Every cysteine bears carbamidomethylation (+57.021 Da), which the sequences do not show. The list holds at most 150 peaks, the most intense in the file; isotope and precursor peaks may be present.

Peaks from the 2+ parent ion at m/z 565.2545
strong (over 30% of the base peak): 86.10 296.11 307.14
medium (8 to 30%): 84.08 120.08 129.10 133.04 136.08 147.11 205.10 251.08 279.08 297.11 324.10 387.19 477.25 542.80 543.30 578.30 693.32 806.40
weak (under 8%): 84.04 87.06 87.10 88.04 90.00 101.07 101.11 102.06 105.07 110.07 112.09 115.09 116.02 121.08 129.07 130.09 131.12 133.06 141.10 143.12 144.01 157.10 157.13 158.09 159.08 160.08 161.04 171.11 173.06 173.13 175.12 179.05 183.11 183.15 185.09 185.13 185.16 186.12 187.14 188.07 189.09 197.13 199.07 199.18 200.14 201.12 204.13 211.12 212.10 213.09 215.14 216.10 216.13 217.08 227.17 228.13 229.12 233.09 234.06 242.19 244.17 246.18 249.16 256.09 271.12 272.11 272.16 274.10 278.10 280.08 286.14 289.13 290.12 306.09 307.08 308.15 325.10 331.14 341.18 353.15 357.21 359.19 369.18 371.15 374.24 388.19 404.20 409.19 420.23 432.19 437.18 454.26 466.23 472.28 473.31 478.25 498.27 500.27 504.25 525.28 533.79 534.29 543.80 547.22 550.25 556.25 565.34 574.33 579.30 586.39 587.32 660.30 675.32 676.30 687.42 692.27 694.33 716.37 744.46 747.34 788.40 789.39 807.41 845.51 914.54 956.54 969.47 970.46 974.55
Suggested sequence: CYIDTGICK (99%)
Chemical formula: C47H76N12O16S2; Theoretical neutral mass: 1128.4944 Da; Precursor mass error: +0.1 ppm; Neutral mass: 1128.494 Da; Order not shown by the fragments: none
Annotation: 147.11 y1; 307.14 y2; 420.23 y3; 477.25 y4; 578.30 y5; 693.32 y6; 806.40 y7; 969.47 y8; 324.10 b2; 437.18 b3; 129.10 y1-H2O; 130.09 y1-NH3; 289.13 y2-H2O; 290.12 y2-NH3; 788.40 y7-H2O; 306.09 b2-H2O; 692.27 b6-H2O; 133.04 a1; 296.11 a2; 409.19 a3; 556.25 p-H2O^2+; 143.12 int(GI-CO); 159.08 int(TG); 171.11 int(GI); 189.09 int(DT-CO); 199.07 int(DT-H2O); 201.12 int(ID-CO); 217.08 int(DT); 229.12 int(ID); 272.16 int(TGI); 331.14 int(GIC); 432.19 int(TGIC); 84.08 imm(K-NH3); 86.10 imm(L/I); 88.04 imm(D); 101.11 imm(K); 136.08 imm(Y); 87.10 imm(L/I) 13C; 297.11 a2 13C; 308.15 y2 13C; 325.10 b2 13C; 478.25 y4 13C; 579.30 y5 13C; 694.33 y6 13C; 789.39 y7-H2O 13C; 807.41 y7 13C; 970.46 y8 13C
Probable co-eluting peptide: GVETGTLVQVK, 2+, precursor 565.82. Ions: 157.10 b2; 246.18 y2; 286.14 b3; 374.24 y3; 387.19 b4; 473.31 y4; 586.39 y5; 744.46 y7; 845.51 y8; 974.55 y9

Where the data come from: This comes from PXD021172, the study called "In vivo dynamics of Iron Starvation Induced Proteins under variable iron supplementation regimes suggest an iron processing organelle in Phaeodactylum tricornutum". Taxonomy: Phaeodactylum tricornutum. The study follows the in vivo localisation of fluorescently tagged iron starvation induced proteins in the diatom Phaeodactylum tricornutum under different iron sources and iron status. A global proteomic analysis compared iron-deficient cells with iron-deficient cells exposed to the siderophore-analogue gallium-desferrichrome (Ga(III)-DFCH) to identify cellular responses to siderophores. Proteins were subjected to digestion with trypsin. These spectra were measured on Q Exactive Plus.